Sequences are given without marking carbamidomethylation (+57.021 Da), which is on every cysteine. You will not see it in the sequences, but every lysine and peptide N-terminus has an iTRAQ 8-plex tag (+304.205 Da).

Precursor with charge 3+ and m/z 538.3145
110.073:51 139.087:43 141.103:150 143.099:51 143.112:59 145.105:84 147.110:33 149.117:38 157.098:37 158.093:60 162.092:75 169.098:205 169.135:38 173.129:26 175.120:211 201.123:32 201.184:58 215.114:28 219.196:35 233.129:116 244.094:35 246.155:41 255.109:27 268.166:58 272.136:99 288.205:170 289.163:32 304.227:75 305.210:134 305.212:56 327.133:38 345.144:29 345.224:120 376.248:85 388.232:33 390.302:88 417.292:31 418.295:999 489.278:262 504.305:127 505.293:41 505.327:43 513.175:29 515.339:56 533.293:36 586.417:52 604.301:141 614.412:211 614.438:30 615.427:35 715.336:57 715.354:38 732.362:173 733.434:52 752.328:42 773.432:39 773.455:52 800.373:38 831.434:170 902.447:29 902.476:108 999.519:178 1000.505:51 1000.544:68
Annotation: 141.103 [internal PA-CO] | 158.093 [y(1)-NH3] | 169.098 [internal PA] | 173.129 [internal TV-CO] | 175.120 [y(1)] | 201.123 [internal TV] | 244.094 [internal QD] | 268.166 [internal VPA] | 272.136 [y(2)-NH3] | 289.163 [y(2)] | 305.212 [whole tag] | 388.232 [y(3)] | 390.302 [a(1)] | 418.295 [b(1)] | 489.278 [y(4)] | 515.339 [b(2)] | 586.417 [a(3)] | 604.301 [y(5)] | 614.412 [b(3)] | 715.336 [y(6)-NH3] | 732.362 [y(6)] | 831.434 [y(7)] | 902.476 [y(8)] | 999.519 [y(9)]
Best match: LPVPAVQDTVNR 0.99
Modifications: only the fixed ones | Molecular formula: C64[13C]7H121N20[15N]O21 | Matched intensity: 61%

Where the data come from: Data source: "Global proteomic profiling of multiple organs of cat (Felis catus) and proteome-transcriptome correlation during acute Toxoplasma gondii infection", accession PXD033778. Sample from Felis catus. Sample conditions: time: 7 days post-infection. Protease for the digest: trypsin. The experiment used TripleTOF 5600 as its mass spectrometer.